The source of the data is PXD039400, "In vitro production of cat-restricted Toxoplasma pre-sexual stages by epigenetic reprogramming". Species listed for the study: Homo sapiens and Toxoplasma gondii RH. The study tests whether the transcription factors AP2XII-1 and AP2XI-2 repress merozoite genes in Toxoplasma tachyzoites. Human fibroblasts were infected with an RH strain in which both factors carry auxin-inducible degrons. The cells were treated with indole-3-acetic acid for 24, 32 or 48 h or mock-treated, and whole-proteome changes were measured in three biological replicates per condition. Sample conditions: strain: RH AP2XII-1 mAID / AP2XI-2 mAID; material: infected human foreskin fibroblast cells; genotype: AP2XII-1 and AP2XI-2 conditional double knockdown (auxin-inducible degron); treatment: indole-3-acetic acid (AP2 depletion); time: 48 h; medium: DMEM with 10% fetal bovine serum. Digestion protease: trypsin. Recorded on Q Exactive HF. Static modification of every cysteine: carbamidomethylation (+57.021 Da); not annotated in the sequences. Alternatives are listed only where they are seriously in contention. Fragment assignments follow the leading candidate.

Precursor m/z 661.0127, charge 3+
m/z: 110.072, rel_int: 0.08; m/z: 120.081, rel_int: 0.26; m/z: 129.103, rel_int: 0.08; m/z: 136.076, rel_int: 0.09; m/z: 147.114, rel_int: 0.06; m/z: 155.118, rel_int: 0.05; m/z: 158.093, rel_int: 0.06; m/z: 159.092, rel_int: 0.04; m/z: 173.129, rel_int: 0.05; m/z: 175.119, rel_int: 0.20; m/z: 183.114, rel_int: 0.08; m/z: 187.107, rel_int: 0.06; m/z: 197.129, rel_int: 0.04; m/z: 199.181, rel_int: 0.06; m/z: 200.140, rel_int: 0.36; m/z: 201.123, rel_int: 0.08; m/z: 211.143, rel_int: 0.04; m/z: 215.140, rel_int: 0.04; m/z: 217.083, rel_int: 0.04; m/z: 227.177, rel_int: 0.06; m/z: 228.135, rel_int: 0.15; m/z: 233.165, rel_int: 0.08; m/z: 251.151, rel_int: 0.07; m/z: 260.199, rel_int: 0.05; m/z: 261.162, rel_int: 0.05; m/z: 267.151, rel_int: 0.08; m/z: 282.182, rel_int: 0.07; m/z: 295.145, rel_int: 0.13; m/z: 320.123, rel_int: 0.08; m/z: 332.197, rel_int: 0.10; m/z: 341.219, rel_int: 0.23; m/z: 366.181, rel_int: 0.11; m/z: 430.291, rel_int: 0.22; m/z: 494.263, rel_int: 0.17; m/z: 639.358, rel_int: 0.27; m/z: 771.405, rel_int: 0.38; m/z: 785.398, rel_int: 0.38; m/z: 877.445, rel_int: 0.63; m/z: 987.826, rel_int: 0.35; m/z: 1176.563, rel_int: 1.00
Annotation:
- 175.119: y1
- 430.291: y3
- 771.405: y6
- 1176.563: y9
- 785.398: y12^2
- 877.445: y14^2
- 228.135: b2
- 341.219: b3
- 158.093: y1-NH3
- 200.140: a2
- 199.181: internal-LL-CO
- 227.177: internal-LL
- 267.151: internal-FF-CO
- 295.145: internal-FF
- 332.197: internal-LAF
- 366.181: internal-AFF
- 120.081: immonium F
Possible peptides:
  NLLAFFVFEEPEDVRR: fairly high
Molecular formula: C92H137N23O26
Precursor error: +2.9 ppm
Explained intensity: 69%
Cleavages seen: 7 of 15
Order not fixed by the main ion series: N1-L2, F5-V7, F8-E10, P11-D13, V14-R15